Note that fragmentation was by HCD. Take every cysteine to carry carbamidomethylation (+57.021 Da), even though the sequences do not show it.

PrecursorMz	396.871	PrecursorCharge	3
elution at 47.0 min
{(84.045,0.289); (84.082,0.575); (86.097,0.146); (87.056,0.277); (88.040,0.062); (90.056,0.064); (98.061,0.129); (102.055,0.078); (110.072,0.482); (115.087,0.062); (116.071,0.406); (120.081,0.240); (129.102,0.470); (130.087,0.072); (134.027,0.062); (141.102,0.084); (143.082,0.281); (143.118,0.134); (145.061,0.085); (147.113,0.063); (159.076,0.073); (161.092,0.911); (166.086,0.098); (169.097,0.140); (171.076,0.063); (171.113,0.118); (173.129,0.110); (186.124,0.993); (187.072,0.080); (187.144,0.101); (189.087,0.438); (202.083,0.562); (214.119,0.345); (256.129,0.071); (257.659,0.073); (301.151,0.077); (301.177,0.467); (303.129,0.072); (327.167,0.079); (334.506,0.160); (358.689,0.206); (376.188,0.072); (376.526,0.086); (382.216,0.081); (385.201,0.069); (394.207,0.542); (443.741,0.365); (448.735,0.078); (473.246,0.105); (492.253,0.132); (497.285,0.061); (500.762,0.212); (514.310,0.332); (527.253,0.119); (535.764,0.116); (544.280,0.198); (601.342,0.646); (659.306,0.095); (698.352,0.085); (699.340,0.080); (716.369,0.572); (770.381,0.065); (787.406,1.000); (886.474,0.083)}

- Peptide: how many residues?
  Residue count: 11.

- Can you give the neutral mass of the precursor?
  The neutral mass is 1187.591 Da, from (m/z − 1.00728) × 3.

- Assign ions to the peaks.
  147.113	y1 +K
514.310	y4 +PRN
257.659	y4(2+)
601.342	y5 +S
301.177	y5(2+)
716.369	y6 +D
358.689	y6(2+)
787.406	y7 +A
394.207	y7(2+)
886.474	y8 +V
443.741	y8(2+)
500.762	y9(2+) +N
544.280	y10(2+) +S
189.087	b2 +TS
303.129	b3 +N
129.102	y1-H2O
130.087	y1-NH3
497.285	y4-NH3
698.352	y6-H2O
699.340	y6-NH3
770.381	y7-NH3
385.201	y7-H2O(2+)
492.253	y9-NH3(2+)
535.764	y10-NH3(2+)
171.076	b2-H2O
161.092	a2
143.118	internal VA-CO
159.076	internal AD-CO
171.113	internal VA
186.124	internal NV-CO
187.072	internal AD
202.083	internal SN
214.119	internal NV
301.151	internal SNV
84.082	Imm-K-NH3
87.056	Imm-N
88.040	Imm-D

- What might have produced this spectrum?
  #1 TSNVADSPRNK, 0.99

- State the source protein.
  Translocating chain-associated membrane protein 1 (TRAM1, Q15629), residues 359 to 369.

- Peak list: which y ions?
  y1, y4, y5, y6, y7, y8, y9 and y10.

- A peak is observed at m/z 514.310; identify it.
  m/z 514.310 is identified as y4, representing the last 4 residues (PRNK), charge 1+.

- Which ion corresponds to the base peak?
  m/z 787.406 is assigned as y7, that is, the last 7 residues (ADSPRNK), charge 1+.